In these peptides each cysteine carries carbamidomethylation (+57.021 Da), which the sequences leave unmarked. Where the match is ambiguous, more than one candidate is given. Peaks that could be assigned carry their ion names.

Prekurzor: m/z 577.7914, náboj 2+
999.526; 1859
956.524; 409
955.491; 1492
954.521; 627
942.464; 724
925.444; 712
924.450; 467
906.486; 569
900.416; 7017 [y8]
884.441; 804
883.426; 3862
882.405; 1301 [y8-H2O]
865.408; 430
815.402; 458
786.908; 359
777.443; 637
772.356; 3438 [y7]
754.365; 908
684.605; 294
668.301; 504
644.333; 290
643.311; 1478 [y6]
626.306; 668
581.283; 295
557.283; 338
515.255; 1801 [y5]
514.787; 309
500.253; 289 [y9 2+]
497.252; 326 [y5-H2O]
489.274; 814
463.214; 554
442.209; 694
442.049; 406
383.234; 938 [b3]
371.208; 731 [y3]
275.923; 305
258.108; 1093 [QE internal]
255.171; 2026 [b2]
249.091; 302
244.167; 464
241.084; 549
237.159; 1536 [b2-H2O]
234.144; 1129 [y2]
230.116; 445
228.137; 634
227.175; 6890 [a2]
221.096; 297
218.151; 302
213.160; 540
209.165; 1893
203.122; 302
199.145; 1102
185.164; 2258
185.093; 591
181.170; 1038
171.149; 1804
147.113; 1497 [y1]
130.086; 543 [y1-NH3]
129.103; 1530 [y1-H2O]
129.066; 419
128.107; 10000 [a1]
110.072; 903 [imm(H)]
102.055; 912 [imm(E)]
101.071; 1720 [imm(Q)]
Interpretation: (+42.01)-LVQEQGSHSK 99%
Chemical formula: C48H79N15O18
Calculated monoisotopic mass: 1153.5728 Da
Share of listed intensity explained: 59%
Species: Homo sapiens
Measured neutral mass: 1153.568 Da

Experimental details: Sample from Homo sapiens. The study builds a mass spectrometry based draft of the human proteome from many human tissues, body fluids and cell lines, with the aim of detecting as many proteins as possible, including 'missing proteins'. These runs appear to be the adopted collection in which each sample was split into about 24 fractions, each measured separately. The protease here was trypsin. Fragmentation was done with HCD.